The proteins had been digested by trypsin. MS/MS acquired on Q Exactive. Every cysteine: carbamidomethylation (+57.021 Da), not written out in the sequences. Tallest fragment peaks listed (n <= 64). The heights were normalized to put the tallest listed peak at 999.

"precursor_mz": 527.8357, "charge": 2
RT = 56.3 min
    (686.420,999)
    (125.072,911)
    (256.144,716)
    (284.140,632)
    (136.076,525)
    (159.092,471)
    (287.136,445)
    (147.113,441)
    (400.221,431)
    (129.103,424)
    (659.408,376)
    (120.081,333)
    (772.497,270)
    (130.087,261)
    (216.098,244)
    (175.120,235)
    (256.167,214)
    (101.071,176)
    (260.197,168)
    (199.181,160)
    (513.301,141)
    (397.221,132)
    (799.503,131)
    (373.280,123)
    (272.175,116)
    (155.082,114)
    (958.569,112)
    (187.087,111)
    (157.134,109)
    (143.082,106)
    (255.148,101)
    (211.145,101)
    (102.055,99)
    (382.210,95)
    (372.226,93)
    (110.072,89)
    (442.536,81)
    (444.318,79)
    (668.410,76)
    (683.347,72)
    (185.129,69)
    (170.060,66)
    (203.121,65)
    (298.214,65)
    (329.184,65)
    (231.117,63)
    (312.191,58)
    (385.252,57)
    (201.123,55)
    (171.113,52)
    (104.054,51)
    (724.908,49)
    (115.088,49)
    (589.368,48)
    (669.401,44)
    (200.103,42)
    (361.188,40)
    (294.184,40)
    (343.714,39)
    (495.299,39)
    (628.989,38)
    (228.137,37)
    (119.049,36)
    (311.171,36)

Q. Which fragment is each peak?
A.
175.12	y1+ +R
589.37	y5+
686.42	y6+ +P
343.71	y6++
799.50	y7+ +I
143.08	b2+ +AA
256.17	b3+ +I
668.41	y6-H2O+
669.40	y6-NH3+
125.07	b2-H2O+
115.09	a2+
294.18	int(IPT-H2O)
298.21	int(AII)
312.19	int(IPT)

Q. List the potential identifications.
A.
  AAIIPTILSR (confidence 0.95)

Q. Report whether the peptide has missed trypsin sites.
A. The peptide contains none.